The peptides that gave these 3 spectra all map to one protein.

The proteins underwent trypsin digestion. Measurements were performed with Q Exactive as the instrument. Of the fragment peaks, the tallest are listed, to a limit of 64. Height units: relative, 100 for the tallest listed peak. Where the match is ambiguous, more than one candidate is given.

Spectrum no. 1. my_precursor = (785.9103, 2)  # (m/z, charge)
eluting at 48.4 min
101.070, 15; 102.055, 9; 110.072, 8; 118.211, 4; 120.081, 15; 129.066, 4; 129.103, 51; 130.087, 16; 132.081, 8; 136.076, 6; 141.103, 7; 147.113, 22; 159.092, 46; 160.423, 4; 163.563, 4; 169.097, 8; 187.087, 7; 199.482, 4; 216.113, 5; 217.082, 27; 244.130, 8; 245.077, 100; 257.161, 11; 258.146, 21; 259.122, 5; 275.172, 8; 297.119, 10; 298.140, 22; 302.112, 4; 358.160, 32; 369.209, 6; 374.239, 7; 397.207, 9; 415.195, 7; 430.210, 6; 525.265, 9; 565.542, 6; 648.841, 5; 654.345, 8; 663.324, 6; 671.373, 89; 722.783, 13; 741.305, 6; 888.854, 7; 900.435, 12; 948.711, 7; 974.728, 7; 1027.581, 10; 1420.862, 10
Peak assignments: 245.077 b(2); 671.373 y(6); 129.103 y(1)-H2O; 159.092 immonium W; 358.160 b(3); 217.082 a(2); 147.113 y(1); 298.140 internal PAE; 258.146 y(2)-NH3; 130.087 y(1)-NH3; 101.070 immonium Q; 257.161 y(2)-H2O; 1027.581 y(9); 397.207 internal PAEV; 102.055 immonium E; 525.265 internal PAEVQ; 244.130 internal DK; 169.097 internal PA; 275.172 y(2); 654.345 y(6)-NH3; 415.195 internal IWD; 374.239 y(3); 141.103 internal PA-CO; 430.210 internal WDK; 302.112 internal WD
Ranked matches:
  DEIWDKIPAEVQK | secure

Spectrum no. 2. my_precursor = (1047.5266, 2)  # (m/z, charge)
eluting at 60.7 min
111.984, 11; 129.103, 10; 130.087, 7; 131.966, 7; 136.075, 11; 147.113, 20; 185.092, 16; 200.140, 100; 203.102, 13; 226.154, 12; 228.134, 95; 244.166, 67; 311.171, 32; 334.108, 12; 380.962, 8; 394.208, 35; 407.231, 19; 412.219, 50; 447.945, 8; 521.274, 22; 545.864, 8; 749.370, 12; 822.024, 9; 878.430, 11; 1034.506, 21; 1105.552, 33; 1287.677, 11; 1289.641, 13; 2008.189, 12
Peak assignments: 200.140 a(2); 228.134 b(2); 244.166 y(2); 412.219 b(4)-H2O; 1105.552 y(10); 311.171 b(3)-H2O; 521.274 y(4); 1034.506 y(9); 147.113 y(1); 407.231 y(3); 185.092 internal TT-H2O; 203.102 internal TT; 226.154 y(2)-H2O; 334.108 internal DM(+15.99)A; 749.370 y(6); 878.430 y(7); 136.075 immonium Y; 129.103 y(1)-H2O; 130.087 y(1)-NH3
Ranked matches:
  NITTIDM(+15.99)ALAGVEEVNYPK | secure

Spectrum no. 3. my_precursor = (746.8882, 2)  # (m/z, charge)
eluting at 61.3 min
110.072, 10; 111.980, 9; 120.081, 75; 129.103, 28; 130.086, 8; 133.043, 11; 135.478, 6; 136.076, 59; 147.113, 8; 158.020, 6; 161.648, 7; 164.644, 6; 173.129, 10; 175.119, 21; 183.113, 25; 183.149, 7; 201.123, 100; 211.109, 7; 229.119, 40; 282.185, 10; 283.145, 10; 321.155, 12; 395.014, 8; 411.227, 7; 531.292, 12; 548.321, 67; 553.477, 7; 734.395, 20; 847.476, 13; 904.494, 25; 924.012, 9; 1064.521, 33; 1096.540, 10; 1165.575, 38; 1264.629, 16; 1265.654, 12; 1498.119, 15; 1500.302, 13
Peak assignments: 201.123 a(2); 548.321 y(4); 136.076 immonium Y; 229.119 b(2); 1165.575 y(9); 1064.521 y(8); 904.494 y(7); 175.119 y(1); 734.395 y(5); 1264.629 y(10); 847.476 y(6); 321.155 y(2)-NH3; 531.292 y(4)-NH3; 133.043 immonium C(cam); 411.227 b(4)-H2O; 211.109 b(2)-H2O
Ranked matches:
  EVVTC(+57.02)GLWPLYR | secure

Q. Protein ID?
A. Pyruvate ferredoxin/flavodoxin oxidoreductase (TPE_0803, S6A867, Treponema pedis).

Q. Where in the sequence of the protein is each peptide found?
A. DEIWDKIPAEVQK (519-531), NITTIDMALAGVEEVNYPK (601-619), EVVTCGLWPLYR (1096-1107).

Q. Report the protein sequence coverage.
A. Residue count: 44 covered of 1178 total (4%).